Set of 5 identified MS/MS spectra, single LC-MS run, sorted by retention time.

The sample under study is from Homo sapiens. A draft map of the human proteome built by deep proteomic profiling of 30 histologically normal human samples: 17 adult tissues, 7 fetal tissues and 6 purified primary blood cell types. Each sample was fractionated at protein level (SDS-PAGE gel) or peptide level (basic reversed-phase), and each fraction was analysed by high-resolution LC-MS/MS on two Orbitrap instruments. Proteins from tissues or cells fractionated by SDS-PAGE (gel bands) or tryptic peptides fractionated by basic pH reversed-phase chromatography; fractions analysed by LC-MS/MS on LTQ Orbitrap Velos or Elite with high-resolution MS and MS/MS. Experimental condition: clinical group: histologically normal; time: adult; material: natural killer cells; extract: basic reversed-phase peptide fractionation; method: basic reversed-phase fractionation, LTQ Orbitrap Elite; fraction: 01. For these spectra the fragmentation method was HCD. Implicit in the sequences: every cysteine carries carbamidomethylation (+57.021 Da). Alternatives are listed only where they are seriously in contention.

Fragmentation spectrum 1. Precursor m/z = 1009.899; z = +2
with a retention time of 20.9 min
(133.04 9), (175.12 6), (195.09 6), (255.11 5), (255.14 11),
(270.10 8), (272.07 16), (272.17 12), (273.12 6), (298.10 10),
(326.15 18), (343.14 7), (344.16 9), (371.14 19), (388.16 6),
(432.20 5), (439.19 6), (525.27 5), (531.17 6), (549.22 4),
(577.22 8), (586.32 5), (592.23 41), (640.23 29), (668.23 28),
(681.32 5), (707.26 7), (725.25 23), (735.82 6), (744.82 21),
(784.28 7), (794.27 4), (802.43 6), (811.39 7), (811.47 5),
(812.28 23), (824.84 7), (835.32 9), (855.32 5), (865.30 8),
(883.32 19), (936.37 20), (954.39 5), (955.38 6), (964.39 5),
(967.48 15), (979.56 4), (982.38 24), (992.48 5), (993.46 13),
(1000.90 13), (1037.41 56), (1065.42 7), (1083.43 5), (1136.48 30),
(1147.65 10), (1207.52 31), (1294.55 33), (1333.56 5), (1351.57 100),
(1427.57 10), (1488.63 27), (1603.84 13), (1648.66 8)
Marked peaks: 1351.57 is y12, 1037.41 is y8, 592.23 is y4, 1294.55 is y11, 1207.52 is y10, 1136.48 is y9, 640.23 is a5, 668.23 is b5, 1488.63 is y13, 982.38 is b9, 725.25 is b6, 812.28 is b7, 744.82 is y13(2+), 936.37 is y7, 371.14 is b3, 883.32 is b8, 272.07 is b2, 1000.90 is prec-H2O(2+), 272.17 is y2, 255.14 is y2-NH3, 1427.57 is b13, 298.10 is internal CH, 133.04 is imm(C(cam)), 835.32 is y6, 270.10 is internal CH-CO, 865.30 is b8-H2O, 1648.66 is y14, 784.28 is a7, 824.84 is y14(2+), 707.26 is y5, 343.14 is a3, 1065.42 is b10-H2O, 195.09 is internal HG, 175.12 is y1, 735.82 is y13-H2O(2+), 531.17 is b4, 1083.43 is b10, 1333.56 is y12-H2O, 855.32 is a8, 954.39 is y16(2+), 432.20 is y3, 794.27 is b7-H2O
Likeliest peptide: [-17.0265]-QCVCHGSAVTTQDCCPR (prob. 99%)
Modifications: cyclisation to pyroglutamate on the N-terminus | Protein: Perforin-1 (PRF1, P14222) | Location: 394-410 | Precursor neutral mass: 2017.783 Da

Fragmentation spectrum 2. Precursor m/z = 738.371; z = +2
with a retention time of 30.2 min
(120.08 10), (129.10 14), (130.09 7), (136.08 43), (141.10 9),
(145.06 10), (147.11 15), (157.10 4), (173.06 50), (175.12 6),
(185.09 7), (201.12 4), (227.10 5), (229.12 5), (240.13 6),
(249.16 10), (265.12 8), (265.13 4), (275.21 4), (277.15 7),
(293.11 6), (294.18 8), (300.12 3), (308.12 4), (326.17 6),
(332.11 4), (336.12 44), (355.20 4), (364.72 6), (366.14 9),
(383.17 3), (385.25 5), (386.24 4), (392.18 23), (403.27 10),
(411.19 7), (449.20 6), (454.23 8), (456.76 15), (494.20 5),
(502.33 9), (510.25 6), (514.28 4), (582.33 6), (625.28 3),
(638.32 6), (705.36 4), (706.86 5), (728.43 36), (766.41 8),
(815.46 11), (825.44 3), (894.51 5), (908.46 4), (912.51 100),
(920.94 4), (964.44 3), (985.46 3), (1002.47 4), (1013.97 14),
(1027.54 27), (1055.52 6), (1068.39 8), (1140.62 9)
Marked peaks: 912.51 is y8, 173.06 is b1, 336.12 is b2, 136.08 is imm(Y), 728.43 is y6, 1027.54 is y9, 392.18 is internal YLD, 456.76 is y8(2+), 147.11 is y1, 129.10 is y1-H2O, 815.46 is y7, 249.16 is internal YL-CO, 145.06 is a1, 403.27 is y3, 502.33 is y4, 1140.62 is y10, 454.23 is internal PEVQ, 277.15 is internal YL, 411.19 is internal PSPE, 185.09 is internal PS, 130.09 is y1-NH3, 364.72 is y6(2+), 638.32 is internal PSPEVQ, 326.17 is internal LDP, 510.25 is internal PSPEV, 449.20 is b3, 582.33 is internal PEVQK, 227.10 is internal PE, 894.51 is y8-H2O, 229.12 is internal LD, 385.25 is y3-H2O, 201.12 is internal LD-CO, 275.21 is y2, 514.28 is y9(2+), 157.10 is internal PS-CO, 386.24 is y3-NH3, 308.12 is a2, 300.12 is internal DPS
Likeliest peptide: [+43.0058]-EYLDPSPEVQKK (prob. 99%)
Modifications: carbamylation on the N-terminus | Protein: Mitotic checkpoint protein BUB3 (BUB3, O43684) | Location: 206-217 | Precursor neutral mass: 1474.727 Da

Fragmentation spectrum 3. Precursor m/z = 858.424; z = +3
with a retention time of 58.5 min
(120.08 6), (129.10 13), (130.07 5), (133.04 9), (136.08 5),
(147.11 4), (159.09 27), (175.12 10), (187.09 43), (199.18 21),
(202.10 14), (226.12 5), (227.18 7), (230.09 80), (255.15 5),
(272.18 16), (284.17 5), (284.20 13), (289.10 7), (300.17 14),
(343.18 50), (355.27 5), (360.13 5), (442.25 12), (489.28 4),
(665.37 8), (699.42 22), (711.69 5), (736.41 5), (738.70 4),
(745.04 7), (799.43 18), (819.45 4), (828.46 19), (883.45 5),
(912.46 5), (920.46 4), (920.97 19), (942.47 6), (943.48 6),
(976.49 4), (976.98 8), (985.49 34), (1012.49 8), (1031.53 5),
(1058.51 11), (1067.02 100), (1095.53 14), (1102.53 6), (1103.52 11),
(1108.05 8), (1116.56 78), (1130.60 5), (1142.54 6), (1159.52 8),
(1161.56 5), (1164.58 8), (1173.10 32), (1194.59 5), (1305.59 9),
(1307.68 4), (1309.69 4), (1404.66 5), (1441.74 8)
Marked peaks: 1067.02 is y17(2+), 1116.56 is y18(2+), 985.49 is y16(2+), 1173.10 is y19(2+), 159.09 is imm(W), 699.42 is y6, 199.18 is internal IL-CO, 920.97 is y15(2+), 828.46 is y7, 799.43 is y13(2+), 1058.51 is y17-NH3(2+), 1103.52 is y9, 175.12 is y1, 133.04 is imm(C(cam)), 1441.74 is y12, 1164.58 is y19-NH3(2+), 1108.05 is y18-NH3(2+), 976.98 is y16-NH3(2+), 227.18 is internal IL, 943.48 is y8, 711.69 is y17(3+), 136.08 is imm(Y), 912.46 is y15-NH3(2+), 489.28 is y4, 976.49 is y16-H2O(2+)
Likeliest peptide: [+42.0106]-WLVYEQDRPLKCDEPILSNR (prob. 90%)
Modifications: acetylation on the N-terminus | Protein: Phosphatidylethanolamine-binding protein 1 (PEBP1, P30086) | Location: 122-141 | Precursor neutral mass: 2572.250 Da

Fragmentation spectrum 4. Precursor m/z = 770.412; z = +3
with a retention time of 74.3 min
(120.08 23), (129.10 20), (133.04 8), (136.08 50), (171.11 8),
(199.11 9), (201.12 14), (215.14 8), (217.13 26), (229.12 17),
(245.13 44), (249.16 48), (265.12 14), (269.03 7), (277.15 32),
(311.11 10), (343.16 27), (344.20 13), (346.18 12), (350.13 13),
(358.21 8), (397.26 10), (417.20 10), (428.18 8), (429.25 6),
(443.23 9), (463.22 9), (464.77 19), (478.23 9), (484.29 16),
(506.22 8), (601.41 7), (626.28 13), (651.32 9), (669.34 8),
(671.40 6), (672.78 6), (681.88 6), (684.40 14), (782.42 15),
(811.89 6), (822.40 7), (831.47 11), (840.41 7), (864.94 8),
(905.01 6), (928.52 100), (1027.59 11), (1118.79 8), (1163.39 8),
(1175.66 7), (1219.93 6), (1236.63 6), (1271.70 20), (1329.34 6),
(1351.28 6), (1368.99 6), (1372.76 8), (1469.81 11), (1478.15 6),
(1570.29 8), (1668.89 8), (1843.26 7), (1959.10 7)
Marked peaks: 928.52 is y8, 136.08 is imm(Y), 249.16 is a2, 245.13 is internal PF, 277.15 is b2, 217.13 is internal PF-CO, 120.08 is imm(F), 1271.70 is y11, 129.10 is y1-H2O, 464.77 is y8(2+), 229.12 is internal DI, 484.29 is y4, 684.40 is y6, 201.12 is internal TV, 350.13 is internal FSD, 344.20 is internal PFV, 626.28 is b5, 346.18 is internal TPF, 1469.81 is y13, 831.47 is y7, 1027.59 is y9, 417.20 is internal SDIT, 397.26 is y3, 443.23 is internal PTPF, 463.22 is internal LFSD, 199.11 is internal TP, 171.11 is internal TP-CO, 215.14 is internal IT, 669.34 is internal PFTVSH, 1372.76 is y12, 822.40 is b7-H2O, 840.41 is b7
Likeliest peptide: YLFSDITPTPFVPFTVSHLK (prob. 99%)
Modifications: none | Protein: Phosphopentomutase (PGM2, Q96G03) | Location: 136-155 | Precursor neutral mass: 2308.214 Da

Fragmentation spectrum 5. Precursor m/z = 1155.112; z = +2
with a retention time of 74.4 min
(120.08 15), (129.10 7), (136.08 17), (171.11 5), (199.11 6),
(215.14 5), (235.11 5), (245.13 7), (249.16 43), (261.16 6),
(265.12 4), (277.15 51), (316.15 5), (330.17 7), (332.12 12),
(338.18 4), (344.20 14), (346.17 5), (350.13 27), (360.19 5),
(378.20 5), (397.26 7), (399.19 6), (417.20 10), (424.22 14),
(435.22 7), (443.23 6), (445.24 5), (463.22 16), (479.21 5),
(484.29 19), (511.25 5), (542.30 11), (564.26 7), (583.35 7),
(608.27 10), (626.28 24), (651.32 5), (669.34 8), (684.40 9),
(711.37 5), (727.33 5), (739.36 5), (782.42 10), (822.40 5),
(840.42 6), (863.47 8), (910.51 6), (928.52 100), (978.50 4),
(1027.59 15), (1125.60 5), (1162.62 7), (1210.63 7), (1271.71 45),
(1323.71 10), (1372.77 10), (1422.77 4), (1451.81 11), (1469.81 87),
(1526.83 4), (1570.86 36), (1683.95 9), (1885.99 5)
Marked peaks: 928.52 is y8, 1469.81 is y13, 277.15 is b2, 1271.71 is y11, 249.16 is a2, 1570.86 is y14, 350.13 is internal FSD, 626.28 is b5, 484.29 is y4, 136.08 is imm(Y), 463.22 is internal LFSD, 120.08 is imm(F), 1027.59 is y9, 344.20 is internal PFV, 424.22 is b3, 332.12 is internal FSD-H2O, 542.30 is internal PTPFV, 1451.81 is y13-H2O, 417.20 is internal SDIT, 608.27 is b5-H2O, 1372.77 is y12, 1683.95 is y15, 684.40 is y6, 669.34 is internal PFTVSH, 245.13 is internal PF, 397.26 is y3, 435.22 is internal FTVS, 129.10 is y1-H2O, 583.35 is y5, 330.17 is internal DIT, 840.42 is b7, 443.23 is internal PTPF, 261.16 is internal LF, 910.51 is y8-H2O, 199.11 is internal TP, 445.24 is internal TPFV, 235.11 is internal FS, 711.37 is a6, 215.14 is internal IT, 346.17 is internal TPF, 316.15 is internal SDI, 1885.99 is y17, 171.11 is internal TP-CO, 822.40 is b7-H2O, 739.36 is b6, 511.25 is b4, 338.18 is internal SHL
Likeliest peptide: YLFSDITPTPFVPFTVSHLK (prob. 99%)
Modifications: none | Protein: Phosphopentomutase (PGM2, Q96G03) | Location: 136-155 | Precursor neutral mass: 2308.209 Da